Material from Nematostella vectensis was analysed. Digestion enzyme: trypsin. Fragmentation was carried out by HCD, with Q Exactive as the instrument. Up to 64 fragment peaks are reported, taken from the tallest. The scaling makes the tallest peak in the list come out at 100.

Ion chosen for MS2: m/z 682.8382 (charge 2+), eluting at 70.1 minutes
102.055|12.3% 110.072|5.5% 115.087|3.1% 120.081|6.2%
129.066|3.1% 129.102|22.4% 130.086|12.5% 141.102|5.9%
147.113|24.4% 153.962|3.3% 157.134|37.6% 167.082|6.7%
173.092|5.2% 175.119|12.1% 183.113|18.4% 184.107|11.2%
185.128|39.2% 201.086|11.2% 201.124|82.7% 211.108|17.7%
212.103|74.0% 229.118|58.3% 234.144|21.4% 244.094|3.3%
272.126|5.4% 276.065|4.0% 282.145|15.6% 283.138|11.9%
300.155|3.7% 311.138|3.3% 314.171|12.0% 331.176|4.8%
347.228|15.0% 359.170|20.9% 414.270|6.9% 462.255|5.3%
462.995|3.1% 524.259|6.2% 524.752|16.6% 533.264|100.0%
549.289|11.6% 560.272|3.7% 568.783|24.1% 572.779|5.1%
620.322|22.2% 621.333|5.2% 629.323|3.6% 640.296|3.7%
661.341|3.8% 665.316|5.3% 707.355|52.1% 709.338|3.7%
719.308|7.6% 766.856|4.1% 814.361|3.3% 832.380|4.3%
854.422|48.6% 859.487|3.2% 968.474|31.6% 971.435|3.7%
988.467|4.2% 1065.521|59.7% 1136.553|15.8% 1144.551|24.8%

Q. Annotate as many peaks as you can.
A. 147.113: y1 +K, 234.144: y2 +S, 347.228: y3 +I, 462.255: y4 +D, 549.289: y5 +S, 620.322: y6 +A, 707.355: y7 +S, 854.422: y8 +F, 968.474: y9 +N, 1065.521: y10 +P, 533.264: y10++, 1136.553: y11 +A, 568.783: y11++, 229.118: b2 +EV, 300.155: b3 +A, 129.102: y1-H2O, 130.086: y1-NH3, 524.259: y10-H2O++, 524.752: y10-NH3++, 560.272: y11-NH3++, 211.108: b2-H2O, 282.145: b3-H2O, 102.055: a1, 201.124: a2, 184.107: int PN-CO, 212.103: int PN, 283.138: int APN, 359.170: int PNF, 120.081: Imm-F

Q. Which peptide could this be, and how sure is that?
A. {"EVAPNFSASDISK": 0.99}
Likely also present: LAEAGADC(cam)IGVNC(cam)HYGPIK, 3+, precursor 682.32. Ions: 185.128: b2, 314.171: b3, 414.270: y4, 988.467: y8, 1144.551: y10